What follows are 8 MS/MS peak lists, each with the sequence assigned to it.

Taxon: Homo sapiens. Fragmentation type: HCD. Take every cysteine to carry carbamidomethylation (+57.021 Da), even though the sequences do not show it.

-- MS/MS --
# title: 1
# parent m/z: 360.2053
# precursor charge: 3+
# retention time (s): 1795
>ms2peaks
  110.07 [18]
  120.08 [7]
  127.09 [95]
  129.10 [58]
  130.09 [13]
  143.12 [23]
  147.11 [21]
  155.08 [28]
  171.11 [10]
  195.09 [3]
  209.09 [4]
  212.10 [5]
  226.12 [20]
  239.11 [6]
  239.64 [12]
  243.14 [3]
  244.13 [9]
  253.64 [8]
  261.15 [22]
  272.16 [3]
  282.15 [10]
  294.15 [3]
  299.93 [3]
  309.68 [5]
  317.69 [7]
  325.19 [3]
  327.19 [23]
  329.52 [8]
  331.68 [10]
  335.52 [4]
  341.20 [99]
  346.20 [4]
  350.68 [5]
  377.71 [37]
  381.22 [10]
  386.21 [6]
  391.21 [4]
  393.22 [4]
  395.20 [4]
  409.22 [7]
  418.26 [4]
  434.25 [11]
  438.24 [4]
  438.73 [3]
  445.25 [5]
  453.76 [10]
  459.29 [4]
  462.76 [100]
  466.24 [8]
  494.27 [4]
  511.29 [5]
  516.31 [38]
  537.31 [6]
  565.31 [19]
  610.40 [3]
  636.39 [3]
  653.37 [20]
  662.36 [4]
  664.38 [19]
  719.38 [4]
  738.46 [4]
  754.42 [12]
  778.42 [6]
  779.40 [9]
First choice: GPGLTHGVVNK, probability 0.99
Share of listed intensity explained: 77% | Bond coverage: 10 of 10 | Organism: Homo sapiens
Identified fragments: y1 at 147.11; y2 at 261.15; y4 at 459.29; y5 at 516.31; y6 at 653.37; y6²⁺ at 327.19; y7 at 754.42; y7²⁺ at 377.71; y8²⁺ at 434.25; y9²⁺ at 462.76; y10²⁺ at 511.29; y10³⁺ at 341.20; b2 at 155.08; b3 at 212.10; b4 at 325.19; b6²⁺ at 282.15; b8 at 719.38; y1-H2O at 129.10; y1-NH3 at 130.09; y2-H2O at 243.14; y2-NH3 at 244.13; y9-H2O²⁺ at 453.76; a2 at 127.09; internal GL-CO at 143.12; internal GL at 171.11; internal HG at 195.09; internal TH at 239.11; internal GLT at 272.16; internal HGV at 294.15; internal HGVV at 393.22; internal THGV at 395.20; internal GLTH at 409.22; imm H at 110.07

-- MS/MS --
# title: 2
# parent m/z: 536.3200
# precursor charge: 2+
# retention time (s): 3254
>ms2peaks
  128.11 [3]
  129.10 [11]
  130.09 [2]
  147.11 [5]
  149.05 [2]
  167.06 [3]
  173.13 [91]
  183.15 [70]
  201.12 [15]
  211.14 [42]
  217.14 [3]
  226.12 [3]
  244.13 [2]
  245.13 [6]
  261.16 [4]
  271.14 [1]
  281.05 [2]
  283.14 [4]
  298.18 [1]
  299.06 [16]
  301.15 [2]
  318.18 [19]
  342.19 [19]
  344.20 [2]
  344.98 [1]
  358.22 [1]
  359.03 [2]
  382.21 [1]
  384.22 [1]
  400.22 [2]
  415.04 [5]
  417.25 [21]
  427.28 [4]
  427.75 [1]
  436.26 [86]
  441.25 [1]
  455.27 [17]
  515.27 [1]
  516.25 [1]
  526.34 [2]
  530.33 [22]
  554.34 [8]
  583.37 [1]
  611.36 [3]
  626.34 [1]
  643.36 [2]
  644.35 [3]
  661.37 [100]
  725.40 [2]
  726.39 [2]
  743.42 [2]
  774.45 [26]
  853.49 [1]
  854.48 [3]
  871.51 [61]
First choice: TVPIMLVGNK, probability 0.90
Share of listed intensity explained: 91% | Bond coverage: 8 of 9 | Organism: Homo sapiens
Identified fragments: y1 at 147.11; y2 at 261.16; y3 at 318.18; y4 at 417.25; y5 at 530.33; y6 at 661.37; y7 at 774.45; y8 at 871.51; y8²⁺ at 436.26; b2 at 201.12; b3 at 298.18; y1-H2O at 129.10; y1-NH3 at 130.09; y2-NH3 at 244.13; y3-NH3 at 301.15; y4-NH3 at 400.22; y6-NH3 at 644.35; y8-NH3 at 854.48; y8-NH3²⁺ at 427.75; a2 at 173.13; internal PI-CO at 183.15; internal PI at 211.14; internal IM-CO at 217.14; internal IM at 245.13; internal VGN at 271.14; internal PIM at 342.19; internal MLV at 344.20; internal IML at 358.22; internal LVGN at 384.22; internal VPIM at 441.25; internal PIML at 455.27; internal PIMLV at 554.34; internal PIMLVG at 611.36

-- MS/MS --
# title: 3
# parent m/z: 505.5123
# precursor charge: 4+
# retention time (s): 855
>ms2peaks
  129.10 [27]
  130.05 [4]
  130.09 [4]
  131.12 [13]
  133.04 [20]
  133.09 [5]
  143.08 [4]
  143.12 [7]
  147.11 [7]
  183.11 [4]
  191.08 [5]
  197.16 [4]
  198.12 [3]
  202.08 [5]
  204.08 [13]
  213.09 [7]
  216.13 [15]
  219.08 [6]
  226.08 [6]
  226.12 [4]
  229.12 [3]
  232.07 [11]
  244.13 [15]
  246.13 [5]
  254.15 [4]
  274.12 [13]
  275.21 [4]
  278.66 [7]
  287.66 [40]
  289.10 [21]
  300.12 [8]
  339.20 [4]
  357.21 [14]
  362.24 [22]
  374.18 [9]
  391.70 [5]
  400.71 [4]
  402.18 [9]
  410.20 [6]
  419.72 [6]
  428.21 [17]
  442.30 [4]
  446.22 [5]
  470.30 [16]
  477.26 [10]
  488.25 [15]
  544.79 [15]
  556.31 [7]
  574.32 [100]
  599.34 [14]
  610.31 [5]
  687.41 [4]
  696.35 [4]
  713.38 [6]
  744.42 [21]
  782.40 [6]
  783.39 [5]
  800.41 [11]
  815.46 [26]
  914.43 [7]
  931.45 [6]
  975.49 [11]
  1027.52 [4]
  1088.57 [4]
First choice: KDLLENSMLCAGIPDSKK, probability 0.99
Share of listed intensity explained: 88% | Bond coverage: 16 of 17 | Organism: Homo sapiens
Identified fragments: y1 at 147.11; y2 at 275.21; y3 at 362.24; y4 at 477.26; y5 at 574.32; y5²⁺ at 287.66; y6 at 687.41; y7 at 744.42; y8 at 815.46; y9 at 975.49; y9²⁺ at 488.25; y10 at 1088.57; y10²⁺ at 544.79; y11²⁺ at 610.31; b2 at 244.13; b3 at 357.21; b4 at 470.30; b5 at 599.34; b6 at 713.38; b7 at 800.41; b7²⁺ at 400.71; b8 at 931.45; y1-H2O at 129.10; y1-NH3 at 130.09; y5-H2O at 556.31; y5-H2O²⁺ at 278.66; b2-H2O at 226.12; b3-H2O at 339.20; b6-NH3 at 696.35; b7-H2O at 782.40; b7-NH3 at 783.39; b7-H2O²⁺ at 391.70; b8-NH3 at 914.43; b9-NH3 at 1027.52; a2 at 216.13; a4 at 442.30; internal SM-CO at 191.08; internal NS at 202.08; internal CA-CO at 204.08; internal PD at 213.09; internal SM at 219.08; internal DL at 229.12; internal CA at 232.07; internal LC-CO at 246.13; internal LC at 274.12; internal CAG at 289.10; internal PDS at 300.12; internal LCAG at 402.18; internal PDSK at 428.21; imm C(cam) at 133.04

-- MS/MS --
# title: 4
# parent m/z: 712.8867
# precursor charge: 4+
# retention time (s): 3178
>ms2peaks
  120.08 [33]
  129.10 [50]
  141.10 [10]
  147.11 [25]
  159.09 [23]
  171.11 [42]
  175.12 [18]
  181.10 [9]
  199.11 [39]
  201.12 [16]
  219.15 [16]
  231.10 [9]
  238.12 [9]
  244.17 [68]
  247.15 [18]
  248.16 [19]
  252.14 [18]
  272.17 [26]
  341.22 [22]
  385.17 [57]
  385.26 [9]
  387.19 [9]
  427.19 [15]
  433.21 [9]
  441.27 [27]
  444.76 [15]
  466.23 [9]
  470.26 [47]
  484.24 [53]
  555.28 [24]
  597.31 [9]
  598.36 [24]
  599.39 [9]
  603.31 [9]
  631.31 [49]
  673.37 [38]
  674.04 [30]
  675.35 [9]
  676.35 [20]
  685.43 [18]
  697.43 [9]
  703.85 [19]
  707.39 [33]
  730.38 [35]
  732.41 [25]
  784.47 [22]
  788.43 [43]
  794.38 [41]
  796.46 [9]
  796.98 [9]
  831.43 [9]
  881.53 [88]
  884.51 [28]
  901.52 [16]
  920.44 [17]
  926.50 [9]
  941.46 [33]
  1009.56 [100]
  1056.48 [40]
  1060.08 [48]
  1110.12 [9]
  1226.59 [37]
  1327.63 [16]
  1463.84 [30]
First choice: PTADVFVTPAEEKPIEIQWVKPEPK, probability 0.99
Share of listed intensity explained: 57% | Bond coverage: 13 of 24 | Organism: Homo sapiens
Identified fragments: y1 at 147.11; y2 at 244.17; y4 at 470.26; y5 at 598.36; y6 at 697.43; y12 at 1463.84; y12²⁺ at 732.41; y13²⁺ at 796.46; y17²⁺ at 1009.56; y17³⁺ at 673.37; y18²⁺ at 1060.08; b2 at 199.11; b4 at 385.17; b5 at 484.24; b6 at 631.31; b7 at 730.38; b8 at 831.43; y1-H2O at 129.10; b2-H2O at 181.10; b3-H2O at 252.14; b5-H2O at 466.23; a2 at 171.11; a6 at 603.31; internal VT at 201.12; internal VF-CO at 219.15; internal VF at 247.15; internal PAEE at 427.19; internal ADVF at 433.21; internal PAEEK at 555.28; imm F at 120.08; imm W at 159.09

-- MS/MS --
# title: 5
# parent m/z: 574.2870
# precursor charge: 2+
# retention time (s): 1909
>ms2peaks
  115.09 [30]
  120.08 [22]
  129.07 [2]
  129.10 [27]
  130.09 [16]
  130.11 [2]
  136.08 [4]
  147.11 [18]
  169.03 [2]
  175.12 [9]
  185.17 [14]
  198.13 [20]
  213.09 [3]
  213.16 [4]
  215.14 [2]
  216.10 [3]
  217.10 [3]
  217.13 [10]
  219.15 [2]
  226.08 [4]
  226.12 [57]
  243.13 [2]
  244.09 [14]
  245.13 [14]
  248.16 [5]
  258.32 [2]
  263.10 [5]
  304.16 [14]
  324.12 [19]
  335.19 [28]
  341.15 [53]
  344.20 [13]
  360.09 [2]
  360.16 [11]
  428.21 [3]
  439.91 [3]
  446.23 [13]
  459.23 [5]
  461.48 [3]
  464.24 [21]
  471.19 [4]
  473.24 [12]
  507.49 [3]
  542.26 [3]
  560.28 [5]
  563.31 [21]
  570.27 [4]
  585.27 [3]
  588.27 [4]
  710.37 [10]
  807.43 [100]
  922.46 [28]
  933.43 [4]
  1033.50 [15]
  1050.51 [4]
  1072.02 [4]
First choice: PQDPFVESTK, probability 0.99
Share of listed intensity explained: 81% | Bond coverage: 9 of 9 | Organism: Homo sapiens
Identified fragments: y1 at 147.11; y2 at 248.16; y3 at 335.19; y4 at 464.24; y5 at 563.31; y6 at 710.37; y7 at 807.43; y8 at 922.46; y9 at 1050.51; b2 at 226.12; b3 at 341.15; b5 at 585.27; y1-H2O at 129.10; y1-NH3 at 130.09; y4-H2O at 446.23; y9-NH3 at 1033.50; b3-NH3 at 324.12; a2 at 198.13; internal DP at 213.09; internal QD-CO at 216.10; internal PF-CO at 217.13; internal QD at 244.09; internal PF at 245.13; internal PFV at 344.20; internal DPF at 360.16; internal DPFV at 459.23; internal PFVE at 473.24; internal PFVES at 560.28; imm F at 120.08; y1-H2O M+1 at 130.11

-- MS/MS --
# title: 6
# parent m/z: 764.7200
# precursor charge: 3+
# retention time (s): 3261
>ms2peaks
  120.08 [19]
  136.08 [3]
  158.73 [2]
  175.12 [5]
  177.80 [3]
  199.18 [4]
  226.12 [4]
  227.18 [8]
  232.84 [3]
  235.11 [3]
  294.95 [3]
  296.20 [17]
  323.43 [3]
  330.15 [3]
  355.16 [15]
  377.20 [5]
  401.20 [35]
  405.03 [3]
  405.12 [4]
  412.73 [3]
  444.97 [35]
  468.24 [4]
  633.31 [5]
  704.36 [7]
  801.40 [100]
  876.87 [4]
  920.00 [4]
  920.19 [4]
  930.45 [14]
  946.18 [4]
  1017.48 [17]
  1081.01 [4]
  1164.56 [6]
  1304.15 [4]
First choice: LLSLPQEPYSFSEPAQQAMR, probability 0.90
Share of listed intensity explained: 77% | Bond coverage: 9 of 19 | Organism: Homo sapiens
Identified fragments: y1 at 175.12; y3 at 377.20; y5 at 633.31; y6 at 704.36; y7 at 801.40; y7²⁺ at 401.20; y8 at 930.45; y9 at 1017.48; y10 at 1164.56; b2 at 227.18; y19-H2O²⁺ at 1081.01; b3-H2O at 296.20; a2 at 199.18; internal PQ at 226.12; internal SF at 235.11; internal PQE at 355.16; internal LPQE at 468.24; imm F at 120.08; imm Y at 136.08

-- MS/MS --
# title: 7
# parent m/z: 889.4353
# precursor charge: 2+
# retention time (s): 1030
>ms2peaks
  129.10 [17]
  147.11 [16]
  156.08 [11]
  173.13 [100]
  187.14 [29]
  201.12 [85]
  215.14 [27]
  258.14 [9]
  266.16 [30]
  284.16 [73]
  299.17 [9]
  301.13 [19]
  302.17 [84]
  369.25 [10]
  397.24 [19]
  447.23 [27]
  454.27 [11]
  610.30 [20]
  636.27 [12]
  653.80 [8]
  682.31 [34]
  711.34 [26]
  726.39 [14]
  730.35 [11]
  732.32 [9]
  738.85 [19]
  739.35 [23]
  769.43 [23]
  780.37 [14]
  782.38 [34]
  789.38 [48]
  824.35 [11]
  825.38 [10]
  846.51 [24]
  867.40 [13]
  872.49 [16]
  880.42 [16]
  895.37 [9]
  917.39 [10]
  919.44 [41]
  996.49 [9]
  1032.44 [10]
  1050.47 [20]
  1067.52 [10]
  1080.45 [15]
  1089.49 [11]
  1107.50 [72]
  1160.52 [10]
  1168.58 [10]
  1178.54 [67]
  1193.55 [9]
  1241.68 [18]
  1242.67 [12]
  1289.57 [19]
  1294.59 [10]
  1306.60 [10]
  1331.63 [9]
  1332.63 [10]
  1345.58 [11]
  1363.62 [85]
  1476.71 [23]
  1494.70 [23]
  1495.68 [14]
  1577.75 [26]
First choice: TVTLGQAGMHATYYHK, probability 0.99
Share of listed intensity explained: 80% | Bond coverage: 13 of 15 | Organism: Homo sapiens
Identified fragments: y1 at 147.11; y3 at 447.23; y4 at 610.30; y5 at 711.34; y6 at 782.38; y7 at 919.44; y9 at 1107.50; y10 at 1178.54; y11 at 1306.60; y11²⁺ at 653.80; y12 at 1363.62; y12²⁺ at 682.31; y13 at 1476.71; y13²⁺ at 738.85; y14 at 1577.75; y14²⁺ at 789.38; b2 at 201.12; b3 at 302.17; b10 at 996.49; b11 at 1067.52; b12 at 1168.58; b13 at 1331.63; b14 at 1494.70; y1-H2O at 129.10; y2-H2O at 266.16; y9-H2O at 1089.49; y10-H2O at 1160.52; y11-NH3 at 1289.57; y14-H2O²⁺ at 780.37; b3-H2O at 284.16; b4-H2O at 397.24; b5-H2O at 454.27; a2 at 173.13; prec-H2O²⁺ at 880.42; internal TL-CO at 187.14; internal TL at 215.14; internal LGQ at 299.17; internal YH at 301.13; y13²⁺ M+1 at 739.35; b13 M+1 at 1332.63

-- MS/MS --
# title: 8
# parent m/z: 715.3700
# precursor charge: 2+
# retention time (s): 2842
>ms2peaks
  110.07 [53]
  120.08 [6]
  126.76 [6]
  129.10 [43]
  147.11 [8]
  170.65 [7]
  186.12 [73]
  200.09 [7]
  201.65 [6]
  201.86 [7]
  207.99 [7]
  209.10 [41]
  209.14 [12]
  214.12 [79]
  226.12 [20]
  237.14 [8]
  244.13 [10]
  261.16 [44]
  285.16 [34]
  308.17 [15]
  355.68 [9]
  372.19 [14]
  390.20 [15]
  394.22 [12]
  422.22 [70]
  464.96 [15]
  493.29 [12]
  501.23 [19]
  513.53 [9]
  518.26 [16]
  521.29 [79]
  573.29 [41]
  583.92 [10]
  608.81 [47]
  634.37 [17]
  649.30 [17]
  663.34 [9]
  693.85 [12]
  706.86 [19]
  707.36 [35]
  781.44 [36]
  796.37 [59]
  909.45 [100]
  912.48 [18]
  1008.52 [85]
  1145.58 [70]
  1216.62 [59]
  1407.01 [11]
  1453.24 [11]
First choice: NVAHVLFMQENK, probability 0.99
Share of listed intensity explained: 87% | Bond coverage: 10 of 11
Identified fragments: y1 at 147.11; y2 at 261.16; y3 at 390.20; y4 at 518.26; y5 at 649.30; y6 at 796.37; y7 at 909.45; y8 at 1008.52; y9 at 1145.58; y9²⁺ at 573.29; y10 at 1216.62; y10²⁺ at 608.81; b2 at 214.12; b3 at 285.16; b4 at 422.22; b5 at 521.29; b6 at 634.37; b7 at 781.44; b8 at 912.48; y1-H2O at 129.10; y2-NH3 at 244.13; y3-H2O at 372.19; y4-NH3 at 501.23; a2 at 186.12; a4 at 394.22; a5 at 493.29; prec-NH3²⁺ at 706.86; internal AH at 209.10; internal HV-CO at 209.14; internal HV at 237.14; internal VAH at 308.17; imm H at 110.07; imm F at 120.08